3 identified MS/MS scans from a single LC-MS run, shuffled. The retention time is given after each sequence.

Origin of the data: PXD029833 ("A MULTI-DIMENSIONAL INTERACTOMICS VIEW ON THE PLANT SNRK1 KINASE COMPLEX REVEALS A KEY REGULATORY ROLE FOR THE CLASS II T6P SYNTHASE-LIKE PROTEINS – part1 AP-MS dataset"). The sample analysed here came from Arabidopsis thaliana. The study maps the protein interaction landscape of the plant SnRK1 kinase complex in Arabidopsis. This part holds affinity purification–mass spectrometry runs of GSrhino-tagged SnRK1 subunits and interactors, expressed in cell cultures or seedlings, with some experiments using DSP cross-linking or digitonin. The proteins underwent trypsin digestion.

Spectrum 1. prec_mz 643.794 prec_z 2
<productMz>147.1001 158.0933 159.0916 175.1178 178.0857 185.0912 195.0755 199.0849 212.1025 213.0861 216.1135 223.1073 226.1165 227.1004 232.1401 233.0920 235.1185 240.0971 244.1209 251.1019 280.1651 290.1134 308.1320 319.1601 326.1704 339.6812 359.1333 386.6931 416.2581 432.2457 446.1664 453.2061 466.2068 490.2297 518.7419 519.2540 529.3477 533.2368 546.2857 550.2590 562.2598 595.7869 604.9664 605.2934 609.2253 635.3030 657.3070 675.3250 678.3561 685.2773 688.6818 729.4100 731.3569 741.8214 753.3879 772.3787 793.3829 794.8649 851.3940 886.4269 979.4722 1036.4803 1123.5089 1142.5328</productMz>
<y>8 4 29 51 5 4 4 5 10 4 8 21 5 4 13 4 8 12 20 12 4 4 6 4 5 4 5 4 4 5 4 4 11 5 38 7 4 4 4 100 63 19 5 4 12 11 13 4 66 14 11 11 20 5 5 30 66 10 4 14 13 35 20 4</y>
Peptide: YSGWDKPYDR
Chance of being right: 0.99
Assignments: y1 = 175.1178 | y3 = 453.2061 | y4 = 550.2590 | y5 = 678.3561 | y5 2+ = 339.6812 | y6 = 793.3829 | y7 = 979.4722 | y7 2+ = 490.2297 | y8 = 1036.4803 | y8 2+ = 518.7419 | y9 = 1123.5089 | y9 2+ = 562.2598 | b2 = 251.1019 | b5 = 609.2253 | y1-NH3 = 158.0933 | y4-NH3 = 533.2368 | b2-H2O = 233.0920 | b3-H2O = 290.1134 | a2 = 223.1073 | int. GWD = 359.1333 | int. SGWD = 446.1664 | immonium W = 159.0916
Recorded at 34.0 min

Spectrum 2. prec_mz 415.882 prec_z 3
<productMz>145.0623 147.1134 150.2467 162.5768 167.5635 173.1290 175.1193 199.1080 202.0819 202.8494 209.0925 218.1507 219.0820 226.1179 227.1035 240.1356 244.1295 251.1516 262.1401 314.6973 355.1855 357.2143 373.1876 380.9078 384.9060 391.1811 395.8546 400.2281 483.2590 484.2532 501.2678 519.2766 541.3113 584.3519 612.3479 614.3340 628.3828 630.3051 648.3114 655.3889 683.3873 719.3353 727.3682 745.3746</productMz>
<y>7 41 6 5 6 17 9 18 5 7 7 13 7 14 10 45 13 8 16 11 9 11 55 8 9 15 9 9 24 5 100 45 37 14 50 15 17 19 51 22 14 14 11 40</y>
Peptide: GSIKDPEKEDK
Chance of being right: 0.99
Assignments: y1 = 147.1134 | y2 = 262.1401 | y3 = 391.1811 | y4 = 519.2766 | y5 = 648.3114 | y6 = 745.3746 | y6 2+ = 373.1876 | b2 = 145.0623 | b5 = 501.2678 | b7 = 727.3682 | y2-H2O = 244.1295 | y5-H2O = 630.3051 | b3-H2O = 240.1356 | b5-H2O = 483.2590 | b7-H2O 2+ = 355.1855 | int. PE-CO = 199.1080 | int. PE-H2O = 209.0925 | int. PE = 227.1035 | int. IKD = 357.2143
Recorded at 26.5 min

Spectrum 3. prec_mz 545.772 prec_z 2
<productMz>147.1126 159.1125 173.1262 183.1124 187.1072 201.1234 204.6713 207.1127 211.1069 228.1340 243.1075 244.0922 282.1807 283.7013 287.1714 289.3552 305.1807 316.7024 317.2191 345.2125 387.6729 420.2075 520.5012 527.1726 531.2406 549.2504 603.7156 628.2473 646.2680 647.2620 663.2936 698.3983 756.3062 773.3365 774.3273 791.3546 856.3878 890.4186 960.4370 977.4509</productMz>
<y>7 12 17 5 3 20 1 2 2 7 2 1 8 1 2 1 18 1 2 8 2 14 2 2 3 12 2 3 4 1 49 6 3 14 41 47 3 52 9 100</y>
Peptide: ISVQNEDGTK
Chance of being right: 0.99
Assignments: y1 = 147.1126 | y3 = 305.1807 | y4 = 420.2075 | y5 = 549.2504 | y6 = 663.2936 | y7 = 791.3546 | y8 = 890.4186 | y9 = 977.4509 | b2 = 201.1234 | y3-H2O = 287.1714 | y5-H2O = 531.2406 | y6-NH3 = 646.2680 | y7-H2O = 773.3365 | y7-NH3 = 774.3273 | b2-H2O = 183.1124 | b3-H2O = 282.1807 | a2 = 173.1262 | int. SV-CO = 159.1125 | int. SV = 187.1072 | int. VQ = 228.1340 | int. QN = 243.1075 | int. NE = 244.0922
Recorded at 29.2 min